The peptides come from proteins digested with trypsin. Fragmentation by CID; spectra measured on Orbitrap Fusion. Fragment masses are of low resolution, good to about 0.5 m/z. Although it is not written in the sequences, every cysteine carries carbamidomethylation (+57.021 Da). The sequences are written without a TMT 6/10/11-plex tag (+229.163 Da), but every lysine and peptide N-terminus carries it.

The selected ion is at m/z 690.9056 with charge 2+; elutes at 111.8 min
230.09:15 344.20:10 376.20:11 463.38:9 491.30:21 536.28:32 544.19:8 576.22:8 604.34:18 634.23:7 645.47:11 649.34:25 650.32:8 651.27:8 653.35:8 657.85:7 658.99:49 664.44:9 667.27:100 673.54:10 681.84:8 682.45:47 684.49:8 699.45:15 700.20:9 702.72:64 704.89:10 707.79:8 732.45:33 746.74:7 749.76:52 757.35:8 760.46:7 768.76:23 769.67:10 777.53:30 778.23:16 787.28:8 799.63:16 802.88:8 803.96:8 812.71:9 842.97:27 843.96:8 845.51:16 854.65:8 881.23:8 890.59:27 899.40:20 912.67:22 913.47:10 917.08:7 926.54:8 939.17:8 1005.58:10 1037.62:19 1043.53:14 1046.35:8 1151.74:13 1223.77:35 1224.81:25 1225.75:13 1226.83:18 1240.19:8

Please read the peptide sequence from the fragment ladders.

The precursor sits at m/z 690.9056 with charge 2+, so the neutral mass is 1379.797 Da.

The y series goes from the C-terminus, and its starting value is water plus a proton (19.018):
y1 376.20: +357.18 = K(+229.16)
y2 536.28: +160.08 = C(+57.02)
y3 649.34: +113.06 = L/I
y4 777.53: +128.19 = Q
y5 890.59: +113.06 = L/I
y6 1037.62: +147.03 = F
Gap between the last y ion and the whole peptide (MH+): 343.18 = N with the terminal +229.16

Here is the b series, read from the N-terminus and starting from a proton (1.007):
b1 344.20: +343.19 = N with the terminal +229.16
b2 491.30: +147.10 = F
b3 604.34: +113.04 = L/I
b4 732.45: +128.11 = Q
b5 845.51: +113.06 = L/I
b6 1005.58: +160.07 = C(+57.02)
From the last b ion to the whole peptide (MH+, less water): 357.21 = K(+229.16)

It matches NFLQICK, which is 1379.800 Da by calculation. Telling L from I takes more than these masses.

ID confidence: 99%
Assigned peaks: 732.45 b4+, 536.28 y2+, 777.53 y4+, 890.59 y5+, 649.34 y3+, 491.30 b2+, 1037.62 y6+, 604.34 b3+, 845.51 b5+, 376.20 y1+, 1005.58 b6+, 344.20 b1+, 463.38 a2+, 650.32 y3+ M+1, 681.84 p-H2O++, 760.46 y4-NH3+